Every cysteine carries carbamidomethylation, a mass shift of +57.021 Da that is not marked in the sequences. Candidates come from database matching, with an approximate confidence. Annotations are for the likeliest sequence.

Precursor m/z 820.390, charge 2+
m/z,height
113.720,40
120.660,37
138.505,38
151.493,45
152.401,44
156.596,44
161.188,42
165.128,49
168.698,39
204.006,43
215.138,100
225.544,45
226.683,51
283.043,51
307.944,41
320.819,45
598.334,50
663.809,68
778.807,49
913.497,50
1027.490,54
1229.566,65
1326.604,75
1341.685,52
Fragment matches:
* 598.334 = y4+
* 1027.490 = y7+
* 1229.566 = y9+
* 1326.604 = y10+
* 663.809 = y10++
* 215.138 = a2+
Proposed sequence: ELAPSDENWFYIR
Confidence: highly likely, 90%
Alternatives: none
Formula: C76H106N18O23; Calculated monoisotopic mass: 1638.7678 Da; Bonds covered: 4 of 12; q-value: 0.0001; From protein: Small ribosomal subunit protein eS19 (rps19, A0A671WK83); Protein positions: 44-56; Taxon: Sparus aurata; Precursor neutral mass: 1638.765 Da; Residues whose order the peaks leave open: E1-A3, S5-D6, E7-W9, F10-R13

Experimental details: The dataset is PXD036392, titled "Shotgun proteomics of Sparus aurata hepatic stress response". Material from Sparus aurata was analysed. Sample details: material: liver; trial: net handling; time: 45 days. Proteolysis was carried out with trypsin. Spectrometer: Q Exactive.